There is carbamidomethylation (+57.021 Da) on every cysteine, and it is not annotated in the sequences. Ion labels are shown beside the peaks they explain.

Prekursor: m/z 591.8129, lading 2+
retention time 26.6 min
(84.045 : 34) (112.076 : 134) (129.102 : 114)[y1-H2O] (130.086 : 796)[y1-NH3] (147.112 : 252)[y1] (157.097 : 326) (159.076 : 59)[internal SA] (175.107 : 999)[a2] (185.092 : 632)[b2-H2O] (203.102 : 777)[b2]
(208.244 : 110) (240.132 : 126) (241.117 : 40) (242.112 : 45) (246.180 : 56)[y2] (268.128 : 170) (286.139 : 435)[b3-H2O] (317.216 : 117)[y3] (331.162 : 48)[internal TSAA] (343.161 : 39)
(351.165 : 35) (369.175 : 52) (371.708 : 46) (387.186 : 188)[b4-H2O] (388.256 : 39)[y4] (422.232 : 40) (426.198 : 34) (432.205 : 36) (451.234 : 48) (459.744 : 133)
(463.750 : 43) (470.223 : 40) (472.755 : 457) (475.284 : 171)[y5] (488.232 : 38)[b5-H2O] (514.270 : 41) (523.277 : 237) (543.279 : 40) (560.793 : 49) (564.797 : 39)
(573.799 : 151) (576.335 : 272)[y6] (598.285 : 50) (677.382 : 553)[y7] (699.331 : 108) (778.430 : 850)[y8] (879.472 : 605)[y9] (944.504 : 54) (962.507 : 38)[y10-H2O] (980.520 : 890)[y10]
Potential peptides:
- TTTTTTTSAAVK: 99%
Modifications: none
Molecular formula: C48H87N13O21
Monoisotopic mass: 1181.6139 Da
Precursor mass error: -2.3 ppm
From protein: Membrane spanning protein (RAM_02195, A0A9R0NQV5)
Protein positions: 209-220
Species: Amycolatopsis mediterranei
Precursor neutral mass: 1181.611 Da

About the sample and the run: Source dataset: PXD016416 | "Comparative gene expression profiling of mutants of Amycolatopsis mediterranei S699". The origin of the sample is Amycolatopsis mediterranei S699. The sample: material: cells. The sample was digested using trypsin. MS/MS acquired on Q Exactive.